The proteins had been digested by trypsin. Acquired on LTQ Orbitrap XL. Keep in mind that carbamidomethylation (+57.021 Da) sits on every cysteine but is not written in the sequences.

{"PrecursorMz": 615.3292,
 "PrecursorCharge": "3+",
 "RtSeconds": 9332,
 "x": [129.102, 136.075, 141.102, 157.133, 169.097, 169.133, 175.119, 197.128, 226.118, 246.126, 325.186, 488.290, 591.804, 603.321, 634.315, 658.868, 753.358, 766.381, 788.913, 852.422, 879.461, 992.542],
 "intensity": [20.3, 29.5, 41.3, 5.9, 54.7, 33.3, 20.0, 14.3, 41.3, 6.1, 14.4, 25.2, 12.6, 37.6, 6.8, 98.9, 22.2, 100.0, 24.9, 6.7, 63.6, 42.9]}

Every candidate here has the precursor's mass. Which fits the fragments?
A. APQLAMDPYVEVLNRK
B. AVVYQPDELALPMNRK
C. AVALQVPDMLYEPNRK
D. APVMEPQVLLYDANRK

Candidate D: APVMEPQVLLYDANRK. Ion types: b and y; matched: 1 for A, 0 for B, 0 for C and 10 for D.

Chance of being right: 99%
Annotated peaks:
* 129.102 = y1-H2O
* 136.075 = Y immonium
* 141.102 = a2
* 169.097 = b2
* 169.133 = internal-PV-CO
* 197.128 = internal-PV
* 226.118 = internal-PQ
* 325.186 = internal-PQV
* 488.290 = y4
* 603.321 = y5
* 658.868 = y11^2+
* 753.358 = b7
* 766.381 = y6
* 788.913 = y13^2+
* 852.422 = b8
* 879.461 = y7
* 992.542 = y8